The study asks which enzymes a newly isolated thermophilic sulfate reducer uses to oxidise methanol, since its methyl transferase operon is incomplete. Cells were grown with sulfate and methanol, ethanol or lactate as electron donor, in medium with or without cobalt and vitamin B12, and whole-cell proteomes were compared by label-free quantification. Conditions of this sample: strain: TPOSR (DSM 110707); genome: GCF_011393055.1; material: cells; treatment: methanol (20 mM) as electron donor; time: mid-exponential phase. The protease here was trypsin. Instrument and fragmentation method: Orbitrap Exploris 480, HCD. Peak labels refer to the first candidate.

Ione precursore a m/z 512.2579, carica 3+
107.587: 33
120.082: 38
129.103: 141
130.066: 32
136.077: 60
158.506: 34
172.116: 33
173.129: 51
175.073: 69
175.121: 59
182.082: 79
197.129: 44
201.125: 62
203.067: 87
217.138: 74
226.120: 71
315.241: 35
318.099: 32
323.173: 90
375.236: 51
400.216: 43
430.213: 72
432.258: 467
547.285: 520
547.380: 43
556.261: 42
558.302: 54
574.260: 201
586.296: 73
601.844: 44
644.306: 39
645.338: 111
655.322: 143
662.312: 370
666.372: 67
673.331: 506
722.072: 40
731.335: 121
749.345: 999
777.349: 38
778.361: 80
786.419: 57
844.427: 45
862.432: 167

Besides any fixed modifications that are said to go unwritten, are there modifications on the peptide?
No, none to report.

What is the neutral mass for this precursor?
1533.752 Da, from (m/z − 1.00728) × 3.

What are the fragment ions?
175.12 is y(1); 375.24 is y(3); 432.26 is y(4); 547.29 is y(5); 662.31 is y(6); 749.35 is y(7); 862.43 is y(8); 574.26 is b(5); 673.33 is b(6); 786.42 is b(7); 644.31 is y(6)-18; 731.34 is y(7)-18; 844.43 is y(8)-18; 226.12 is b(2)-18; 655.32 is b(6)-18; 645.34 is a(6); 173.13 is IS-28 internal; 175.07 is SD-28 internal; 201.13 is IS internal; 203.07 is SD internal; 430.21 is SWGV internal

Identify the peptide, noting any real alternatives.
DKSWGVISDDGSIR, 98%

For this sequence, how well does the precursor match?
Compared with the calculated m/z (512.2547), the error amounts to +6.2 ppm.